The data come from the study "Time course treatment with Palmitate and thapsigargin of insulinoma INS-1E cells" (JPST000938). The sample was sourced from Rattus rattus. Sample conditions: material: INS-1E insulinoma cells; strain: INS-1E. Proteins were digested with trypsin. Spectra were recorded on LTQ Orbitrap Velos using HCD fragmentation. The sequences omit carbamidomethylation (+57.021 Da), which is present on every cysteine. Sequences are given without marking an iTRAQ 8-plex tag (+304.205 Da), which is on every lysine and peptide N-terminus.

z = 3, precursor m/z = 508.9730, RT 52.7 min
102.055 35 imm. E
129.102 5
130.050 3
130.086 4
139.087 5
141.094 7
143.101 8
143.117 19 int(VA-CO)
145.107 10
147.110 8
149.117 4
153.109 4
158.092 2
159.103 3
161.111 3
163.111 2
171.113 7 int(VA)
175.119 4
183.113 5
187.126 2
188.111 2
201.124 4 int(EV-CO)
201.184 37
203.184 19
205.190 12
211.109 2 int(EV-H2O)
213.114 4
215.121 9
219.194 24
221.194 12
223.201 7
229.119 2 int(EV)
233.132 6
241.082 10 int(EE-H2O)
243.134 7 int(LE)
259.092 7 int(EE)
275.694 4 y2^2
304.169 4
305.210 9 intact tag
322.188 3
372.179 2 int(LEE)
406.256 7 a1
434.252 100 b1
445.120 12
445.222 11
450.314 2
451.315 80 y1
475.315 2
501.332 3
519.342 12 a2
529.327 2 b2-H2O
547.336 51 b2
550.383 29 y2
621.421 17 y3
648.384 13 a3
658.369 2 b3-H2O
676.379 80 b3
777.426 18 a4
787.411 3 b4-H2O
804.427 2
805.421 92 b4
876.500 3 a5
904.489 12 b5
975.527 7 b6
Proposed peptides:
  ELEEVAVK	99%
Chemical formula: C54[13C]14H117N15[15N]2O21; Precursor error: -3.2 ppm; Cleavages seen: 7 of 7; Measured neutral mass: 1523.897 Da; Order not fixed by the main ion series: none